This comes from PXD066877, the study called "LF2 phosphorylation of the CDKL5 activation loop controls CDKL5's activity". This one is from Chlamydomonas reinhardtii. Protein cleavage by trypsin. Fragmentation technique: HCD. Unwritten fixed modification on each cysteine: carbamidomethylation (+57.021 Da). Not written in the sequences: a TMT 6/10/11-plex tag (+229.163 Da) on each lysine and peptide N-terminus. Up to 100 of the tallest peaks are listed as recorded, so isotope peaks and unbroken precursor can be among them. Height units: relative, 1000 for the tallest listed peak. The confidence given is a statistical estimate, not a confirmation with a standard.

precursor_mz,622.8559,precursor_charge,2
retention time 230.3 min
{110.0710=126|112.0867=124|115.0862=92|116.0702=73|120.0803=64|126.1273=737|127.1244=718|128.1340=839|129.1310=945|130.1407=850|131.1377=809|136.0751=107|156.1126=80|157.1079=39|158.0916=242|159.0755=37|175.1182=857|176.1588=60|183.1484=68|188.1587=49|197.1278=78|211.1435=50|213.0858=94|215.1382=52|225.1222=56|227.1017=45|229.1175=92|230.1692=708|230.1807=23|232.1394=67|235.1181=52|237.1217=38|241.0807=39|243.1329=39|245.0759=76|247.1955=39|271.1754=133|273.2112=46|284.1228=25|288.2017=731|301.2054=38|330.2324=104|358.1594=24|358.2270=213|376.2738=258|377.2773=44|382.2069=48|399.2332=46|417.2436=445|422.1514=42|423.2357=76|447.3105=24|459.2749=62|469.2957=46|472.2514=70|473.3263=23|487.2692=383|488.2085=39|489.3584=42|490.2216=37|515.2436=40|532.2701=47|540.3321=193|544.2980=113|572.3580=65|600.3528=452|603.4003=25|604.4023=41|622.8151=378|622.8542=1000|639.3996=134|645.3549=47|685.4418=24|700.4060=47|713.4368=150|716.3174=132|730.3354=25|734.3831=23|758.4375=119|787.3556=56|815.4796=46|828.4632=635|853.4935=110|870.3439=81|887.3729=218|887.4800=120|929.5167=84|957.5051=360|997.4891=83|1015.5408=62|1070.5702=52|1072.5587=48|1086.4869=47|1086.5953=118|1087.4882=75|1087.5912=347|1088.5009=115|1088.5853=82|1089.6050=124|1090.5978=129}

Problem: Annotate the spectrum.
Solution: 622.8542 is parent++ | 129.1310 is reporter | 175.1182 is y1+ | 130.1407 is reporter | 128.1340 is reporter | 131.1377 is reporter | 126.1273 is reporter | 288.2017 is y2+ | 127.1244 is reporter | 230.1692 is cleaved tag | 828.4632 is b5+ | 600.3528 is b3+ | 417.2436 is y3+ | 487.2692 is b2+ | 957.5051 is b6+ | 158.0916 is y1-NH3+ | 358.2270 is b1+ | 713.4368 is b4+ | 271.1754 is y2-NH3+ | 112.0867 is imm. R-NH3 | 887.4800 is y7+ | 758.4375 is y6+ | 330.2324 is a1+ | 229.1175 is internal-ID | 929.5167 is a6+ | 245.0759 is internal-DE | 572.3580 is a3+ | 459.2749 is a2+ | 225.1222 is internal-EL-H2O | 215.1382 is internal-EL-CO | 645.3549 is y5+ | 532.2701 is y4+ | 399.2332 is y3-H2O+ | 515.2436 is y4-NH3+ | 157.1079 is y1-H2O+ | 243.1329 is internal-EL | 685.4418 is a4+ | 358.1594 is internal-IDE

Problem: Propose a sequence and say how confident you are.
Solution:
#1 QELIDELR - high, 99%